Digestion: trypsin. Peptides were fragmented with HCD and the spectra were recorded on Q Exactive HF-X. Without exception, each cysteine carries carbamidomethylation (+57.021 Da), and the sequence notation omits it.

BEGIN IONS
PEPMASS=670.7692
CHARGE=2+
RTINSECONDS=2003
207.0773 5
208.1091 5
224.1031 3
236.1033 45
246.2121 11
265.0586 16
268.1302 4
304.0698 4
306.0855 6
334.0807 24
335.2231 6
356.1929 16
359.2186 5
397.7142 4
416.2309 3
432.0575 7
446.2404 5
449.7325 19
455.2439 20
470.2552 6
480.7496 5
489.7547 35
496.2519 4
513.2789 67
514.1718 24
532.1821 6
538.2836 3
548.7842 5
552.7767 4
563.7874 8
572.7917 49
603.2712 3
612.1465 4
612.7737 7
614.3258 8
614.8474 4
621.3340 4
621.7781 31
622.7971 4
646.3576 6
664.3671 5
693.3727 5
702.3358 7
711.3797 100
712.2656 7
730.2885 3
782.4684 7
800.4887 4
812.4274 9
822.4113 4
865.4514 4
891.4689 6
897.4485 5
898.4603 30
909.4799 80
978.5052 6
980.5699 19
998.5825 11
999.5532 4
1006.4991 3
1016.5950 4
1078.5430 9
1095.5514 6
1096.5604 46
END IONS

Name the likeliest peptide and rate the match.
S[Phospho]PS[Phospho]PTPTPGPSR
Chance of being right: 99%

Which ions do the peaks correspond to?
711.3797 y7, 909.4799 y9, 513.2789 y5, 489.7547 y10-H3PO4^2, 621.7781 parent-H3PO4^2, 334.0807 b3-H3PO4, 455.2439 y9^2, 265.0586 b2, 356.1929 y7^2, 812.4274 y8, 614.3258 y6, 432.0575 b3, 891.4689 y9-H2O, 978.5052 y10-H3PO4, 532.1821 b5-H3PO4, 693.3727 y7-H2O, 446.2404 y9-H2O^2, 612.1465 b5-H2O, 397.7142 y8-H2O^2, 496.2519 y5-NH3, 538.2836 y11-H3PO4^2, 730.2885 b7-H3PO4

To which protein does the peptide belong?
Histone H3-like centromeric protein A (CENPA, P49450), residues 17 to 28.

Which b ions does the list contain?
b2 and b3.

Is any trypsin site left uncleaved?
No, none.